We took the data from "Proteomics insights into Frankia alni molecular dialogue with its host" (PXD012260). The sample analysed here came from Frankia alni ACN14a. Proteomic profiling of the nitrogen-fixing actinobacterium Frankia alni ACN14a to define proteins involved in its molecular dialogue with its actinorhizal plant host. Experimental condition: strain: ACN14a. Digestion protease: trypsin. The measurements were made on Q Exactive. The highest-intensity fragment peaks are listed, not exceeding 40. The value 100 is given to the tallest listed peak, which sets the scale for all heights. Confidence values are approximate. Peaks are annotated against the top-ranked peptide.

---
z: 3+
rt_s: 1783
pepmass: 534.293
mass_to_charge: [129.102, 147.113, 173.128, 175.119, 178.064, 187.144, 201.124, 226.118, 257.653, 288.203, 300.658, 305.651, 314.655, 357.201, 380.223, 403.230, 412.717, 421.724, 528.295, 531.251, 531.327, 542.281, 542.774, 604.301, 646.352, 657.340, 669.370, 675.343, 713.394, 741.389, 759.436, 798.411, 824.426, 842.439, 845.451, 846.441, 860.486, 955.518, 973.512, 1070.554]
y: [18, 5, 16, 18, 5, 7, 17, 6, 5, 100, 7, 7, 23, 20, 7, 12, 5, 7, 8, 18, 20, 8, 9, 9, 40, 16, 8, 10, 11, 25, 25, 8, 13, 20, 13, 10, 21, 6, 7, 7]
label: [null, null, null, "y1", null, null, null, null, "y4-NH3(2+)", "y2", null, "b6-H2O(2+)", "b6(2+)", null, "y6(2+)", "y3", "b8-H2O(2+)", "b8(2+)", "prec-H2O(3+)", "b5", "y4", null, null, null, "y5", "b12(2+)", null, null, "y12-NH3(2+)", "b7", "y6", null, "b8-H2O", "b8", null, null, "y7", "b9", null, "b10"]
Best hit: GTDRTPLTLDKDLR
Match probability: 99%
Close rivals: none close
Modified residues: none
Formula: C67H117N21O24
Calculated mass: 1599.8580 Da
Intensity explained: 69%
Bonds covered: 9 of 13
Species: Frankia alni
Measured neutral mass: 1599.857 Da
Order not fixed by the main ion series: G1-T5
Looks chimeric with: LSVTVQQGIADDKAR/3 at m/z 534.29, with 201.12: b2, 604.30: y5, 675.34: y6, 845.45: y8, 973.51: y9